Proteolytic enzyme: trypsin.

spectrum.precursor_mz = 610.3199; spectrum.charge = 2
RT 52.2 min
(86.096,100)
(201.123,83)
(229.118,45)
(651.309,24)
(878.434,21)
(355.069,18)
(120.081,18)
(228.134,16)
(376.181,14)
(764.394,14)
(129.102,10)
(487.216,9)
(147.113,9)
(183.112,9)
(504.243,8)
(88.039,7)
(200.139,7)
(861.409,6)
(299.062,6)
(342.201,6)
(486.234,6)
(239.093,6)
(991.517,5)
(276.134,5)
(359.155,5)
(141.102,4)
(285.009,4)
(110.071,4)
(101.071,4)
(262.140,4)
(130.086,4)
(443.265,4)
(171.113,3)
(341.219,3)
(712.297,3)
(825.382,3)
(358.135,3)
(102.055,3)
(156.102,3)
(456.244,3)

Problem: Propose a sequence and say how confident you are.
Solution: DLLNLFQNDK (99%)

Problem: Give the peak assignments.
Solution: 147.113 y1, 262.140 y2, 376.181 y3, 504.243 y4, 651.309 y5, 764.394 y6, 878.434 y7, 991.517 y8, 229.118 b2, 342.201 b3, 456.244 b4, 129.102 y1-18, 130.086 y1-17, 359.155 y3-17, 486.234 y4-18, 487.216 y4-17, 861.409 y7-17, 88.039 a1, 201.123 a2, 200.139 LN-28 internal, 228.134 LN internal, 276.134 FQ internal, 341.219 LLN internal, 358.135 QND internal, 86.096 imm. L/I, 101.071 imm. Q, 120.081 imm. F

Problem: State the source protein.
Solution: site-specific DNA-methyltransferase (adenine-specific) (HGK51_07335, A0ABD7CEN4, Helicobacter pylori), residues 143 to 152 (shared; other genes: 2).